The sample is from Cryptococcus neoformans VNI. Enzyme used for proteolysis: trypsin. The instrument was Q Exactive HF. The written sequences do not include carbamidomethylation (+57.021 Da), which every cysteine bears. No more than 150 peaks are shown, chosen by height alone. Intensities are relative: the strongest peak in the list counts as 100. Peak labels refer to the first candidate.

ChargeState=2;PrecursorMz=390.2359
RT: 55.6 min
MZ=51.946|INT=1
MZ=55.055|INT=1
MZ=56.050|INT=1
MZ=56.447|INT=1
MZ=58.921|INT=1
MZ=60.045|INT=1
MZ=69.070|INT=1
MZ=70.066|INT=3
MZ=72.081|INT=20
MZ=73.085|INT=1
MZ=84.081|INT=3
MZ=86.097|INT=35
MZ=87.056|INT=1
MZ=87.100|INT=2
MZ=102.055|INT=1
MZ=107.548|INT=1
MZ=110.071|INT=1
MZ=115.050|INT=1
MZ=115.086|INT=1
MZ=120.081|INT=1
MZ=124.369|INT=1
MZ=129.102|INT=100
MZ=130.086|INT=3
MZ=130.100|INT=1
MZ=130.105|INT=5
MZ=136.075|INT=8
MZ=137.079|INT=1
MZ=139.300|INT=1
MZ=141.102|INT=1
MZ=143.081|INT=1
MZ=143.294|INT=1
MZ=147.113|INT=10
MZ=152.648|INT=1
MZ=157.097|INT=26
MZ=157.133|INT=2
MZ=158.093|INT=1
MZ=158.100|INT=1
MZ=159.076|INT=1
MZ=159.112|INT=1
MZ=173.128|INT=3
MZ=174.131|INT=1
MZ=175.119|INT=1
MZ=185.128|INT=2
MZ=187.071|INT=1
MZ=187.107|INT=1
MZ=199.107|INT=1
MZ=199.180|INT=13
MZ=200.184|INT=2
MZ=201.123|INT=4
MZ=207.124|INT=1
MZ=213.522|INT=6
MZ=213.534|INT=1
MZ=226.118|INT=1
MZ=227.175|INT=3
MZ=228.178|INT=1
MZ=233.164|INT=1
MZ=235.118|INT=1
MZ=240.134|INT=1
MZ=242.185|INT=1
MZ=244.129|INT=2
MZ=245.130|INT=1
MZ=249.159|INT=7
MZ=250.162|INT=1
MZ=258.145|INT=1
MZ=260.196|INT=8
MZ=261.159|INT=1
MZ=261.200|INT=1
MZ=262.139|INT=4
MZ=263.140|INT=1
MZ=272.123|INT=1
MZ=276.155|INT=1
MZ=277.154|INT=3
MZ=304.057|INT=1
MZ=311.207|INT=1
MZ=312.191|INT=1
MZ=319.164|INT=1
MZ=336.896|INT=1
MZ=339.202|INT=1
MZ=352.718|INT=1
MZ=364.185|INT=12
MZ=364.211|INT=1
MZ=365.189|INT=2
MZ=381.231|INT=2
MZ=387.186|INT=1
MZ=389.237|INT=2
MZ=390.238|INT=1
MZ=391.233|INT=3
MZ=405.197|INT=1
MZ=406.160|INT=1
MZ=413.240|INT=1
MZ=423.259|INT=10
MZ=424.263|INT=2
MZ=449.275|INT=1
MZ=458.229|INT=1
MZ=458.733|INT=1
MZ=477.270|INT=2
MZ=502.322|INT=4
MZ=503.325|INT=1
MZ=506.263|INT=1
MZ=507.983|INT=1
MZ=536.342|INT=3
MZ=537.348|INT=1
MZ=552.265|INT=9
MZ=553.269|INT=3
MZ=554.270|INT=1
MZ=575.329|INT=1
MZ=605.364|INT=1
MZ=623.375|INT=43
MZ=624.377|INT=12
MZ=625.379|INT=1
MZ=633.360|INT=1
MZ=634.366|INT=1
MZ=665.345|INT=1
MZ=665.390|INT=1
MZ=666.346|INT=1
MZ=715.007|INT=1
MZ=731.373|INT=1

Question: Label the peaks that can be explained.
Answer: 60.045: imm(S), 72.081: imm(V), 73.085: imm(V) 13C, 84.081: imm(K-NH3), 86.097: imm(L/I), 87.100: imm(L/I) 13C, 129.102: a2+, 130.086: y1-NH3+, 130.105: a2+ 13C, 136.075: imm(Y), 137.079: imm(Y) 13C, 147.113: y1+, 157.097: b2+, 158.100: b2+ 13C, 159.112: int VS-CO, 173.128: int SL-CO, 174.131: int SL-CO 13C, 187.107: int VS, 201.123: int SL, 226.118: b3-H2O+, 242.185: y2-H2O+, 244.129: b3+, 245.130: b3+ 13C, 249.159: int LY-CO, 250.162: int LY-CO 13C, 260.196: y2+, 261.200: y2+ 13C, 277.154: int LY, 312.191: y5++, 339.202: b4-H2O+, 352.718: y6-H2O++, 364.185: int SLY, 365.189: int SLY 13C, 381.231: precursor-H2O++, 390.238: precursor++, 423.259: y3+, 424.263: y3+ 13C, 477.270: int SLYL, 536.342: y4+, 537.348: y4+ 13C, 605.364: y5-H2O+, 623.375: y5+, 624.377: y5+ 13C, 625.379: y5+ 13C2, 633.360: b6+, 634.366: b6+ 13C

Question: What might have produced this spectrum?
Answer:
  GVSLYLK: 0.99

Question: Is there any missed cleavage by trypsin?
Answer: Zero.

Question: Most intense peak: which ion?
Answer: m/z 129.102 corresponds to a2+, i.e. the first 2 residues (GV), charge 1+, minus CO.